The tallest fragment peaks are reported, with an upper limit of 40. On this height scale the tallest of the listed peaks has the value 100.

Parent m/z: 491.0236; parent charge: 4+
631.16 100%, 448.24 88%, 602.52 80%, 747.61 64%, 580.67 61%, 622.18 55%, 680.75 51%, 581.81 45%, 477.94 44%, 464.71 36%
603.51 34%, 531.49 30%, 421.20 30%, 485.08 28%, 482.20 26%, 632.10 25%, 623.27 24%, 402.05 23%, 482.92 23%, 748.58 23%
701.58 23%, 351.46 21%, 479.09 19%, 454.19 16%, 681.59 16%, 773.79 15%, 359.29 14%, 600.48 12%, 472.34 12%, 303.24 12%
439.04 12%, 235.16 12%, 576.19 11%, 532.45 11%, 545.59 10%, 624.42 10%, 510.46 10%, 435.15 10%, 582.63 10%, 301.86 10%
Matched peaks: 303.24 (y3 +GVK) | 531.49 (y5 +DI) | 602.52 (y6 +A) | 301.86 (y6 2+) | 701.58 (y7 +V) | 351.46 (y7 2+) | 402.05 (y8 2+ +T) | 580.67 (b11 2+) | 631.16 (b12 2+ +T) | 680.75 (b13 2+ +V) | 477.94 (b14 3+ +A) | 773.79 (b15 2+ +D) | 622.18 (b12-H2O 2+) | 454.19 (b8 2+ or b13 3+) | 532.45 (y5 iso1) | 603.51 (y6 iso1)
Best match: SLDDHKPLPGVTVADIGVK
Assignment confidence: strong
Molecular formula: C87H145N23O28; Theoretical neutral mass: 1960.0629 Da; Precursor error: +1.2 ppm; Neutral mass: 1960.065 Da

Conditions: The sample was prepared from Selaginella moellendorffii. Recorded for this sample: run type: fraction series; material: green tissue; extract: native protein extract, size exclusion chromatography; fraction: SEC fraction 23. Digestion enzyme: trypsin. The measurements were made on Orbitrap Fusion Lumos. Low-resolution MS/MS; allow 0.5 m/z on fragment masses.